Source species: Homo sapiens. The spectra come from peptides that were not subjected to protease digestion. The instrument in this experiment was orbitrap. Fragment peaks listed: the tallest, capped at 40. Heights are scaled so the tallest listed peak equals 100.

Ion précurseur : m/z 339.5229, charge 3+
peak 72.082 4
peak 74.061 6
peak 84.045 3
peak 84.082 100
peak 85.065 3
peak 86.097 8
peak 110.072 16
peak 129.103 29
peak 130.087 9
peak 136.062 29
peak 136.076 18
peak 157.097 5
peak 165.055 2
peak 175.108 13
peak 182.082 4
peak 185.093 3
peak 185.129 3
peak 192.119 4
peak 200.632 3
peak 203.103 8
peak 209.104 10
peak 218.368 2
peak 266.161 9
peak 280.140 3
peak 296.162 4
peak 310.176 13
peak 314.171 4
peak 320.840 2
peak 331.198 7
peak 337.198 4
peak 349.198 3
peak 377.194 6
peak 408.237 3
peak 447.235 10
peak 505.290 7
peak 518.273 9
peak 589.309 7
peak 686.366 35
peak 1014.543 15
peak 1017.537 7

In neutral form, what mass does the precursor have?
It is 1015.547 Da, since (m/z − 1.00728) × 3 gives that value.

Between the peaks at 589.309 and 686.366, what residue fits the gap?
A residue mass of 97.053, that of proline (P), matches the observed gap of 97.057.

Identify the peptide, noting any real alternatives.
KTTPAAHKY
Match probability: 99%

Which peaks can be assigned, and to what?
imm. T = 74.061, imm. K-NH3 = 84.082, imm. H = 110.072, imm. Y = 136.076, b3-H2O^2 = 157.097, y1 = 182.082, AAH internal = 280.140, y2 = 310.176, b3-NH3 = 314.171, b3 = 331.198, AHK internal = 337.198, PAAH internal = 377.194, AAHK internal = 408.237, y3 = 447.235, PAAHK internal = 505.290, y4 = 518.273, y5 = 589.309, y6 = 686.366

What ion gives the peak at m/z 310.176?
The ion at m/z 310.176 is y2, corresponding to the last 2 residues (KY), charge 1+.

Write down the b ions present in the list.
b3.

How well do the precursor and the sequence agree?
The m/z calculates to 339.5223, so the error is +1.8 ppm.

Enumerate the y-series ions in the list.
y1, y2, y3, y4, y5 and y6.